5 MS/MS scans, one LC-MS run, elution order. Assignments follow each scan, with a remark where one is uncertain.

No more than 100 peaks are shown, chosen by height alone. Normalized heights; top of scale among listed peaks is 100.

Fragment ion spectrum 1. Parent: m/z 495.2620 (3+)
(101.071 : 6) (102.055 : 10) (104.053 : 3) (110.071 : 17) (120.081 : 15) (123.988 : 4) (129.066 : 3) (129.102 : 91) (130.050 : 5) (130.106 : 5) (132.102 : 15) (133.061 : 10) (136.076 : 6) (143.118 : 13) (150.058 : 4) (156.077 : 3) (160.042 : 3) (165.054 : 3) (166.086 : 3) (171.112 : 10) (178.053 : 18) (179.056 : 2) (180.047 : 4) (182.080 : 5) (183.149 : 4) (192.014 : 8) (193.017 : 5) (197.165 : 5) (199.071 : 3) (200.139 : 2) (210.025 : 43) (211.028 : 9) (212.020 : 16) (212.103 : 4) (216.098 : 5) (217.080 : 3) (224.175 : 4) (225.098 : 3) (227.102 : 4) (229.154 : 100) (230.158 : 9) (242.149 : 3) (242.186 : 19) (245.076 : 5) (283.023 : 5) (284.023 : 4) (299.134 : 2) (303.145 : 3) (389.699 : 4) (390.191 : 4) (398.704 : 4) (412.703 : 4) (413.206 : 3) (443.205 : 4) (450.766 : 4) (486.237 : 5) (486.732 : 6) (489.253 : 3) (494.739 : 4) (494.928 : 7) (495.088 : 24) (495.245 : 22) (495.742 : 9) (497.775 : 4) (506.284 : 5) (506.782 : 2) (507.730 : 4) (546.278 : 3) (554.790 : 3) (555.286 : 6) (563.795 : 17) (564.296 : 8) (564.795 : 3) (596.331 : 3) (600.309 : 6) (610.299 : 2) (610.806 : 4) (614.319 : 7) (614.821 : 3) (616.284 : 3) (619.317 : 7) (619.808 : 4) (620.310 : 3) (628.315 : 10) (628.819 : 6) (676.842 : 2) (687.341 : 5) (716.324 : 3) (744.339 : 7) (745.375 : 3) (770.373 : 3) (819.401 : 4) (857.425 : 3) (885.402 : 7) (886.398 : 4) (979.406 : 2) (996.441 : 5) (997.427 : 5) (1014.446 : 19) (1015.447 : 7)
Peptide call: KLPNSKQSQDEPL, probability 0.99
Molecular formula: C63H106N18O23
Theoretical neutral mass: 1482.7678 Da
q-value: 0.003
Protein's organism: Homo sapiens
Residues the ladder does not order: K1-L2, P3-Q9
Labelled peaks: 101.071 = immonium Q; 102.055 = immonium E; 132.102 = y1; 224.175 = b2-H2O; 229.154 = y2; 230.158 = y2 isotope; 242.186 = b2; 299.134 = internal PNS; 506.284 = b9++; 506.782 = b9++ isotope; 554.790 = b10-H2O++; 555.286 = b10-NH3++; 563.795 = b10++; 564.296 = b10++ isotope; 564.795 = b10++ 2nd isotope; 619.808 = b11-NH3++; 620.310 = b11-NH3++ isotope; 628.315 = b11++; 628.819 = b11++ isotope; 676.842 = b12++

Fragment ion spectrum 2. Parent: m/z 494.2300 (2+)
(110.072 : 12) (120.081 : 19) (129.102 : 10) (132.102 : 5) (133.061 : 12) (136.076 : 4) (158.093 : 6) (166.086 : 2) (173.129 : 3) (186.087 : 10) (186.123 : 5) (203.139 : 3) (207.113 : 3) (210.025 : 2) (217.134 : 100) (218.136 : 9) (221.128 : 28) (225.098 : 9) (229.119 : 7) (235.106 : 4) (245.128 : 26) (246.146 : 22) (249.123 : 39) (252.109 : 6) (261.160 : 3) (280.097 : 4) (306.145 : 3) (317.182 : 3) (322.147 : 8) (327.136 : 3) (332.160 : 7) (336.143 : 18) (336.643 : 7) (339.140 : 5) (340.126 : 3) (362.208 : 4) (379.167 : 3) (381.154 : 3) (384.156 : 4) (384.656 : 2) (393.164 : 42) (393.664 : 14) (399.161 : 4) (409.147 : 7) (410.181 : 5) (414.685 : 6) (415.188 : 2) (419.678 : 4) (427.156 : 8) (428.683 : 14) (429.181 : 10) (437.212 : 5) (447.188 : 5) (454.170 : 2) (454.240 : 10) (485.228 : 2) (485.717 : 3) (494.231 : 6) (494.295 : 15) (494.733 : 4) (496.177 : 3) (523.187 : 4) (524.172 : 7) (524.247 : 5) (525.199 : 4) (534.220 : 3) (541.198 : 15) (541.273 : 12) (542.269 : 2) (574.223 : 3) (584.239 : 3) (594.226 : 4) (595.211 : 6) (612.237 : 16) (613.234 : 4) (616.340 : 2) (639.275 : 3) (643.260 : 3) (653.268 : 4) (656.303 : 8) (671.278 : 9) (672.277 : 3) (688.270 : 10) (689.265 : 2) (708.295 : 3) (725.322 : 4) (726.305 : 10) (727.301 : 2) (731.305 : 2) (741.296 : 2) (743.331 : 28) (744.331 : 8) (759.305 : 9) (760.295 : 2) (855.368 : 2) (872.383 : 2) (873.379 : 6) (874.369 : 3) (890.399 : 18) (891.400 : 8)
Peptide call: PFSN[Deamidated]SHNAL, probability 0.99
Molecular formula: C43H62N12O15
Theoretical neutral mass: 986.4458 Da
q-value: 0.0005
Protein's organism: Homo sapiens
Residues the ladder does not order: none
Labelled peaks: 110.072 = immonium H; 120.081 = immonium F; 132.102 = y1; 158.093 = internal NA-CO; 186.087 = internal NA; 203.139 = y2; 207.113 = internal FS-CO; 217.134 = a2; 218.136 = a2 isotope; 225.098 = internal SH; 235.106 = internal FS; 245.128 = b2; 252.109 = internal HN; 317.182 = y3; 327.136 = b6-H2O++; 332.160 = b3; 336.143 = b6++; 336.643 = b6++ isotope; 339.140 = internal SHN; 340.126 = internal N[Deamidated]SH; 384.156 = b7-H2O++; 384.656 = b7-H2O++ isotope; 393.164 = b7++; 393.664 = b7++ isotope; 410.181 = internal SHNA; 419.678 = b8-H2O++; 427.156 = internal SN[Deamidated]SH; 428.683 = b8++; 429.181 = b8++ isotope; 437.212 = y4-NH3; 447.188 = b4; 454.170 = internal N[Deamidated]SHN; 454.240 = y4; 485.228 = precursor-H2O++; 485.717 = precursor-NH3++; 494.231 = precursor++; 494.733 = precursor++ isotope; 524.247 = y5-NH3; 534.220 = b5; 541.273 = y5; 639.275 = y6-NH3; 653.268 = b6-H2O; 656.303 = y6; 671.278 = b6; 672.277 = b6 isotope; 725.322 = y7-H2O; 726.305 = y7-NH3; 727.301 = y7-NH3 isotope; 743.331 = y7; 744.331 = y7 isotope; 872.383 = y8-H2O; 873.379 = y8-NH3; 890.399 = y8; 891.400 = y8 isotope

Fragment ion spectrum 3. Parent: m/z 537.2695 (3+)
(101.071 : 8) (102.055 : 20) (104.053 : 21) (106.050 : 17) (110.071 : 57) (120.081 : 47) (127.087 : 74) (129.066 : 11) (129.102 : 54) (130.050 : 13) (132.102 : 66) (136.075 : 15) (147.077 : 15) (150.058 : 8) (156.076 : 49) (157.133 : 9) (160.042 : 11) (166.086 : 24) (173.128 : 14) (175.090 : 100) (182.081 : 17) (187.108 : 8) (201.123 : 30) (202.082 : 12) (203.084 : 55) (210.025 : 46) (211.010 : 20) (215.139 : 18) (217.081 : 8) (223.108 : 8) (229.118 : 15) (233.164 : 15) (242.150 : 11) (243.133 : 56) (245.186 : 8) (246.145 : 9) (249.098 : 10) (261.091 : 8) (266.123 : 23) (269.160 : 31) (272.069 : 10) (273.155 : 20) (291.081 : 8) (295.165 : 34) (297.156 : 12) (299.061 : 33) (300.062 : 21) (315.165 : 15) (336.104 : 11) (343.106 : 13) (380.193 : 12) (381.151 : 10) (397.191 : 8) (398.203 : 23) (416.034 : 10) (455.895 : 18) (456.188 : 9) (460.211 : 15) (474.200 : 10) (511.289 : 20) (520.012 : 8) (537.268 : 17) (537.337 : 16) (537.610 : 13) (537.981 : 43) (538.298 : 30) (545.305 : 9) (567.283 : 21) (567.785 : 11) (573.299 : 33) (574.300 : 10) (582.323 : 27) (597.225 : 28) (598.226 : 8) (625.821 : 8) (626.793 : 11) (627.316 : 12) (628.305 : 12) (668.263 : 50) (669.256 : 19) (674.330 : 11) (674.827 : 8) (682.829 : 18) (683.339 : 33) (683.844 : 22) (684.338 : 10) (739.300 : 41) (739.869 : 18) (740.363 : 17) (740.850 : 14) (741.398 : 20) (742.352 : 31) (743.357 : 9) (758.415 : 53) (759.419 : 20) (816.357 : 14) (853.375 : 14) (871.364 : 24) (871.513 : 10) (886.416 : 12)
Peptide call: HQDSEAAIN[Deamidated]RQINL, probability 0.75; alternatively HQDSEAAINRQ[Deamidated]INL, probability 0.25
Protein's organism: Homo sapiens
Labelled peaks for the leading candidate: 101.071 = immonium Q; 102.055 = immonium E; 110.071 = immonium H; 132.102 = y1; 229.118 = y2-NH3; 246.145 = y2; 249.098 = b2-NH3; 266.123 = b2; 381.151 = b3; 537.268 = precursor+++; 597.225 = b5; 598.226 = b5 isotope; 668.263 = b6; 682.829 = b12++; 739.300 = b7; 758.415 = y6; 759.419 = y6 isotope

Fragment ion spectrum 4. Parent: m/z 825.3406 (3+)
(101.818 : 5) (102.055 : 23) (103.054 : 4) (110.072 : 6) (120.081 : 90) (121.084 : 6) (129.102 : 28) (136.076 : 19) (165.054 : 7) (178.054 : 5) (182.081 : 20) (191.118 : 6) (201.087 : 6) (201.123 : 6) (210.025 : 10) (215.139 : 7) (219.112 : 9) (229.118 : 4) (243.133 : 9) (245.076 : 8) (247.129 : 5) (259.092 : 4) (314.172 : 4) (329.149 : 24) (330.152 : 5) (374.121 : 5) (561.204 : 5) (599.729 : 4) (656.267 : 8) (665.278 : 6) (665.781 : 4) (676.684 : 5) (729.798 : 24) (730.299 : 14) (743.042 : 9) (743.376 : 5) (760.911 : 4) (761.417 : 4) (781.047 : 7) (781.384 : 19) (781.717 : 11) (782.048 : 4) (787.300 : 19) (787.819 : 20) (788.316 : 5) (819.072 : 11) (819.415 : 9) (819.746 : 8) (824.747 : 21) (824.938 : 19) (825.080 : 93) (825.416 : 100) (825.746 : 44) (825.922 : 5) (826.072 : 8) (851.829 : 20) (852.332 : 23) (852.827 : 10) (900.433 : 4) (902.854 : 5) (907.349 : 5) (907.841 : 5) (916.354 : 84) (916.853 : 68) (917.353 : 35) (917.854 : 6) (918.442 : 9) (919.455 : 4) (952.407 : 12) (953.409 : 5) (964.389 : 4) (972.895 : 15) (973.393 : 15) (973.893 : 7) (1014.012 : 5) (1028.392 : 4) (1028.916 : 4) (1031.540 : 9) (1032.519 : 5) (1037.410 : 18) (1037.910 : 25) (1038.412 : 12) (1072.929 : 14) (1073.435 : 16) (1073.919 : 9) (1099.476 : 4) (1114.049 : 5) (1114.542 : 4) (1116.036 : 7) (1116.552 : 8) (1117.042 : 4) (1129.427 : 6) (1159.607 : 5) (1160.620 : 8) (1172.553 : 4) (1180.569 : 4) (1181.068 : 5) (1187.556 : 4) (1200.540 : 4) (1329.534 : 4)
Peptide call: REC[Carbamidomethyl]DHSQTDSLEDEEIEAFY picked at isotope +1, probability 0.99
Molecular formula: C102H149N27O43S
Theoretical neutral mass: 2472.0023 Da
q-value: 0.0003
Protein's organism: Homo sapiens
Residues the ladder does not order: R1-D4, H5-D9, S10-L11
Labelled peaks: 102.055 = immonium E; 110.072 = immonium H; 120.081 = immonium F; 121.084 = immonium F isotope; 136.076 = immonium Y; 182.081 = y1; 191.118 = internal AF-CO; 201.087 = internal EA; 201.123 = internal SL; 215.139 = internal LE-CO; 219.112 = internal AF; 243.133 = internal LE; 245.076 = internal ED; 259.092 = internal EE; 314.172 = internal IEA; 329.149 = y2; 330.152 = y2 isotope; 561.204 = b4; 599.729 = b10-H2O++; 656.267 = b11-H2O++; 665.278 = b11++; 665.781 = b11++ isotope; 729.798 = b12++; 730.299 = b12++ isotope; 787.300 = b13++; 851.829 = b14++; 852.332 = b14++ isotope; 852.827 = b14++ 2nd isotope; 907.349 = b15-H2O++; 916.354 = b15++; 916.853 = b15++ isotope; 917.353 = b15++ 2nd isotope; 917.854 = b15++ 3rd isotope; 964.389 = b16-NH3++; 972.895 = b16++; 973.393 = b16++ isotope; 973.893 = b16++ 2nd isotope; 1028.392 = b17-H2O++; 1028.916 = b17-NH3++; 1037.410 = b17++; 1037.910 = b17++ isotope; 1038.412 = b17++ 2nd isotope; 1072.929 = b18++; 1073.435 = b18++ isotope; 1129.427 = b9; 1329.534 = b11

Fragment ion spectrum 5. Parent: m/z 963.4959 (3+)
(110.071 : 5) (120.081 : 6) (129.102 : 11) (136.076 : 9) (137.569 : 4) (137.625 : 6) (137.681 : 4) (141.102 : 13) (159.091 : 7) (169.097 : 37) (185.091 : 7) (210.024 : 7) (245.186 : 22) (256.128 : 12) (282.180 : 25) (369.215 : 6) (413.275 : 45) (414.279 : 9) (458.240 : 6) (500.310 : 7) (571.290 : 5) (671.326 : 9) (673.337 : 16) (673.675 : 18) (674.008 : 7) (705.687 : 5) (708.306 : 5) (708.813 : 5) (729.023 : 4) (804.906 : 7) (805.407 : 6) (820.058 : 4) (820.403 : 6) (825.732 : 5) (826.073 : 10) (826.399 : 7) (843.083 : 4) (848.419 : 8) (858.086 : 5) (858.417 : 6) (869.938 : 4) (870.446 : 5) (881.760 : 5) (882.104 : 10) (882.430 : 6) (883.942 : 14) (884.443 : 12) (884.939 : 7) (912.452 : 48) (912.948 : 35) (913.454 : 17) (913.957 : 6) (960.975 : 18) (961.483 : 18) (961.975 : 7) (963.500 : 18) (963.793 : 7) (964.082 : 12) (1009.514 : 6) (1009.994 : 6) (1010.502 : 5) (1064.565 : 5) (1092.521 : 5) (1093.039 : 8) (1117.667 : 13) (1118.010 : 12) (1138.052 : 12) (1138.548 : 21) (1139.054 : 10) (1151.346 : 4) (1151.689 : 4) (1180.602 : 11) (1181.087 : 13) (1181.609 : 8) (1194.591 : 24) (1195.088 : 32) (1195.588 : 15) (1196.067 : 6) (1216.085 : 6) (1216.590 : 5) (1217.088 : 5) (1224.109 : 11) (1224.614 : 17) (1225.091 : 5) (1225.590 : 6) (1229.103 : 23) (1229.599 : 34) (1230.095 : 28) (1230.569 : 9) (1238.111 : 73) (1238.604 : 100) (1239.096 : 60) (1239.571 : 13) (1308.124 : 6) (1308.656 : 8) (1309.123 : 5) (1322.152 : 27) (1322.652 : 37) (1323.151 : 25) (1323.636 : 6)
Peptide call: NSVRRGSGTPEAEGPLSAGPPPC[Carbamidomethyl]LSPALL picked at isotope +1, probability 0.99
Molecular formula: C123H203N37O41S
Theoretical neutral mass: 2886.4658 Da
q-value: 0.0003
Protein's organism: Homo sapiens
Residues the ladder does not order: N1-T9, P10-E11, A12-E13, G14-L16, P22-C23, P26-A27
Labelled peaks: 141.102 = internal PA-CO; 169.097 = internal PA; 185.091 = internal SP; 245.186 = y2; 256.128 = internal GTP; 282.180 = internal PAL; 369.215 = internal PLSA; 413.275 = y4; 414.279 = y4 isotope; 458.240 = b9++; 500.310 = y5; 571.290 = b11++; 671.326 = b13++; 804.906 = b16++; 805.407 = b16++ isotope; 848.419 = b17++; 883.942 = b18++; 884.443 = b18++ isotope; 884.939 = b18++ 2nd isotope; 912.452 = b19++; 912.948 = b19++ isotope; 913.454 = b19++ 2nd isotope; 913.957 = b19++ 3rd isotope; 960.975 = b20++; 961.483 = b20++ isotope; 1009.514 = b21++; 1064.565 = y10; 1138.052 = b23++; 1138.548 = b23++ isotope; 1139.054 = b23++ 2nd isotope; 1194.591 = b24++; 1195.088 = b24++ isotope; 1195.588 = b24++ 2nd isotope; 1229.103 = b25-H2O++; 1229.599 = b25-H2O++ isotope; 1230.095 = b25-H2O++ 2nd isotope; 1238.111 = b25++; 1238.604 = b25++ isotope; 1239.096 = b25++ 2nd isotope; 1322.152 = b27++; 1322.652 = b27++ isotope; 1323.151 = b27++ 2nd isotope; 1323.636 = b13-H2O

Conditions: organism=Homo sapiens. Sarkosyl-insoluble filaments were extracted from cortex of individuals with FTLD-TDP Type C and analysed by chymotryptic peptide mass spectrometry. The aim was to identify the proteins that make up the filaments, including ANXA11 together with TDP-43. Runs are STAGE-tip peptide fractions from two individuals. The sample: material: prefrontal cortex, sarkosyl-insoluble filament extract; clinical group: FTLD-TDP type C; extract: sarkosyl-insoluble, chymotrypsin digest; fraction: 1. Digestion of the proteins employed chymotrypsin. Instrument: Q Exactive Plus (fragmentation by HCD).